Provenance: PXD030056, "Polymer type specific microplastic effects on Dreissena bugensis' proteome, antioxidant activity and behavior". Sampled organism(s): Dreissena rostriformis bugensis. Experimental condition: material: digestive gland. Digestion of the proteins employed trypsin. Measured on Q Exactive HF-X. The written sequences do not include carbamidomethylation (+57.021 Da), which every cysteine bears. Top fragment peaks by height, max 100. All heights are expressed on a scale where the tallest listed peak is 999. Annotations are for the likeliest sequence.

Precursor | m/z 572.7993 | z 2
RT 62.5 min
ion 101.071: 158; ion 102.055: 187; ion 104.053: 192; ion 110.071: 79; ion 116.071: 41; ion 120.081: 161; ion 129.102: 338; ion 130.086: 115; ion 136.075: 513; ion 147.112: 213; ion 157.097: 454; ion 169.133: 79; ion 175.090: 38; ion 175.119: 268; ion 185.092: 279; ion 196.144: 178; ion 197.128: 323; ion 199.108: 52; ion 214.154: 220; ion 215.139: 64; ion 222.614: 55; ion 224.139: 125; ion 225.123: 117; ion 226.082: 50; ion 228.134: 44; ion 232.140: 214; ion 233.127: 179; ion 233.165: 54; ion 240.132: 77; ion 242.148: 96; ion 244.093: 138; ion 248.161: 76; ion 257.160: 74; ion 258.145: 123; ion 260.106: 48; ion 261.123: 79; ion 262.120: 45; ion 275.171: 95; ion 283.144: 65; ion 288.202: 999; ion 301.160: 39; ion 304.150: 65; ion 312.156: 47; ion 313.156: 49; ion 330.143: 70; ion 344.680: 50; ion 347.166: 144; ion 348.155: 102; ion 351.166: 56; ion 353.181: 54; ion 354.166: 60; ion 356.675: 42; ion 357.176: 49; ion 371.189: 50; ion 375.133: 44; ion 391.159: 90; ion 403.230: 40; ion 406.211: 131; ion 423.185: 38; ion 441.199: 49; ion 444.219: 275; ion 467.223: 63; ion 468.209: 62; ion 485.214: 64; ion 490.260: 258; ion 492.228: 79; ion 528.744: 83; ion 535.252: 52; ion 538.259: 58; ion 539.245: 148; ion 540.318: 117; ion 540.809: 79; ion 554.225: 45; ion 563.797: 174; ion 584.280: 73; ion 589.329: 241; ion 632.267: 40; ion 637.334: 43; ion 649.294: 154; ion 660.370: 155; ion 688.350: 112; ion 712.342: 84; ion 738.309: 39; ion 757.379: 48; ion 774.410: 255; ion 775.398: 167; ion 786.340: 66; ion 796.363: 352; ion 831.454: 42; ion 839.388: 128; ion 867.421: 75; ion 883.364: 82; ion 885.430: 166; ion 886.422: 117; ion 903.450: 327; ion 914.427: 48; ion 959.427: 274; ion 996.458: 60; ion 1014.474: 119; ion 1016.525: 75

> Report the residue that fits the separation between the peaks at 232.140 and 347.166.
Subtraction gives 115.026, which matches the residue mass of aspartate (D) (115.027).

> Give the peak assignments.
{"y1": 175.119, "y2": 232.140, "y3": 347.166, "y4": 444.219, "y7": 774.410, "y8": 903.450, "y9": 1016.525, "b2": 242.148, "b3": 371.189, "y3-NH3": 330.143, "y7-NH3": 757.379, "y8-H2O": 885.430, "y8-NH3": 886.422, "b2-H2O": 224.139, "b2-NH3": 225.123, "b3-H2O": 353.181, "b3-NH3": 354.166, "a1": 101.071, "a2": 214.154, "p-H2O^2": 563.797, "imm(E)": 102.055}

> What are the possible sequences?
QIETKTPDGR 0.99